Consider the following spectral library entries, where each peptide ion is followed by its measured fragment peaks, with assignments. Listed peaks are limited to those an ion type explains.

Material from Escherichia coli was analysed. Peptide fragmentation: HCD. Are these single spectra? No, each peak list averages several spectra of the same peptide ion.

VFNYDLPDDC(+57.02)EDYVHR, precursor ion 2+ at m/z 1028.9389
175.119; 8 (y1)
219.149; 9 (a2)
247.144; 11 (b2)
250.118; 6 (int NY-CO)
262.118; 8 (int FN)
278.114; 12 (int NY)
312.178; 9 (y2)
361.187; 18 (b3)
392.182; 2 (int YDL)
393.140; 15 (int NYD)
411.246; 5 (y3)
425.182; 3 (int FNY)
496.255; 4 (a4)
506.225; 4 (int NYDL)
524.251; 3 (b4)
540.208; 8 (int FNYD)
574.310; 11 (y4)
621.264; 2 (b5-H2O)
622.253; 3 (b5-NH3)
639.276; 14 (b5)
653.267; 12 (y10 2+)
689.336; 5 (y5)
709.803; 6 (y11 2+)
724.369; 3 (a6)
732.213; 2 (int PDDC(+57.02)ED)
735.336; 5 (b6-NH3)
752.361; 6 (b6)
818.379; 2 (y6)
848.848; 2 (y13 2+)
905.873; 3 (y14 2+)
978.409; 10 (y7)
1020.429; 2 (prec-NH3 2+)
1093.436; 9 (y8)
1208.463; 5 (y9)
1287.507; 3 (y10-H2O)
1288.500; 4 (y10-NH3)
1305.517; 100 (y10)
1418.602; 15 (y11)
1533.628; 15 (y12)
1696.694; 4 (y13)
1810.740; 3 (y14)
Estimated probability: 99%

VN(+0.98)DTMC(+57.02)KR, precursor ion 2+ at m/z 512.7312
72.081; 100 (imm(V))
74.061; 13 (imm(T))
84.081; 39 (imm(K-NH3))
88.040; 5 (imm(D))
104.053; 12 (imm(M))
112.087; 4 (imm(R-NH3))
175.118; 42 (y1)
215.102; 7 (b2)
348.170; 16 (y5 2+)
396.676; 5 (y6-H2O 2+)
405.683; 25 (y6 2+)
454.194; 13 (y7-H2O 2+)
454.683; 7 (y7-NH3 2+)
463.194; 56 (y7 2+)
463.245; 5 (y3)
503.727; 7 (prec-H2O 2+)
594.281; 5 (y4)
695.336; 26 (y5)
810.356; 11 (y6)
907.374; 4 (y7-H2O)
925.381; 46 (y7)
Estimated probability: 99%

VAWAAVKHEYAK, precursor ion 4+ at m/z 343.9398
110.073; 38 (imm(H))
129.103; 91 (y1-H2O)
130.087; 27 (y1-NH3)
136.077; 16 (imm(Y))
143.119; 35 (a2)
147.114; 38 (y1)
159.093; 47 (imm(W))
171.114; 17 (b2)
218.152; 14 (y2)
381.216; 21 (y3)
388.214; 18 (y6 2+)
423.242; 25 (b8-H2O 2+)
437.747; 24 (y7 2+)
458.259; 11 (prec 3+)
473.267; 30 (y8 2+)
473.762; 18 (y8 2+ 13C)
508.785; 100 (y9 2+)
510.256; 13 (y4)
647.317; 50 (y5)
775.415; 32 (y6)
Estimated probability: 99%

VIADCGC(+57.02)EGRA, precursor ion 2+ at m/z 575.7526
102.055; 3 (imm(E))
112.087; 4 (imm(R-NH3))
133.043; 6 (imm(C(cam)))
157.133; 4 (int IA-CO)
185.128; 5 (int IA)
185.165; 100 (a2)
213.160; 26 (b2)
218.060; 3 (int GC(+57.02))
229.130; 4 (y2-NH3)
300.155; 1 (int IAD)
303.177; 17 (y3)
321.069; 4 (int CGC(+57.02))
592.249; 5 (y5)
649.271; 11 (y6)
752.280; 51 (y7)
849.297; 5 (y8-H2O)
867.307; 39 (y8)
938.344; 67 (y9)
1051.428; 4 (y10)
Estimated probability: 99%

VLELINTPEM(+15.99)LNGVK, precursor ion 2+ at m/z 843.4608
129.103; 63 (y1-H2O)
130.087; 19 (y1-NH3)
147.113; 36 (y1)
185.165; 72 (a2)
213.161; 94 (b2)
342.204; 100 (b3)
455.288; 43 (b4)
839.468; 47 (y8-CH4SO)
903.463; 54 (y8)
940.513; 26 (y9-CH4SO)
1004.519; 23 (y9)
1054.552; 41 (y10-CH4SO)
1101.522; 45 (y10-NH3)
1118.556; 38 (y10)
Estimated probability: 99%